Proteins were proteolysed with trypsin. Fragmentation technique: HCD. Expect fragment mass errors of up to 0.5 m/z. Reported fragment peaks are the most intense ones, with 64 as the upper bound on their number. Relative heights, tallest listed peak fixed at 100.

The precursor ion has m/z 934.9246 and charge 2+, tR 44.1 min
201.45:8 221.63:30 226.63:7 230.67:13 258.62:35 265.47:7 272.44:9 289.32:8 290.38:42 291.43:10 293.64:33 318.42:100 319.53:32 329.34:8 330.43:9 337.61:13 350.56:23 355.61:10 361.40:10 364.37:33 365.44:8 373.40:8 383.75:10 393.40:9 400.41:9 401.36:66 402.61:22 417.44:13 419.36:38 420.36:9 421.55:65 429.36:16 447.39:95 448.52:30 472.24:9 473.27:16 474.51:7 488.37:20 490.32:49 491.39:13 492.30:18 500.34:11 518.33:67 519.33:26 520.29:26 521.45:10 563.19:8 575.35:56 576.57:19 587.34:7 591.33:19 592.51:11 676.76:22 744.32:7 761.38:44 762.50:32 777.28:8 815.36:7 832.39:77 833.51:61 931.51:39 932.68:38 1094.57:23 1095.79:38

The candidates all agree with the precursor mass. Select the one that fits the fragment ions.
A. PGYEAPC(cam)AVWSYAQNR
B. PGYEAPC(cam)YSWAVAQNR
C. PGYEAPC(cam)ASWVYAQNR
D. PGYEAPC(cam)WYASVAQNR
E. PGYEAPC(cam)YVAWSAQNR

E, sequence PGYEAPC(cam)YVAWSAQNR. For the b and y ions, the match counts are 8 for A, 10 for B, 8 for C, 9 for D and 12 for E.

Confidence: 0.99
Ion assignments: 289.32 y2 | 417.44 y3 | 488.37 y4 | 575.35 y5 | 761.38 y6 | 832.39 y7 | 931.51 y8 | 1094.57 y9 | 318.42 b3 | 447.39 b4 | 518.33 b5 | 744.32 y6-NH3 | 815.36 y7-NH3 | 429.36 b4-H2O | 500.34 b5-H2O | 290.38 a3 | 490.32 a5 | 587.34 a6 | 448.52 b4 isotope | 519.33 b5 isotope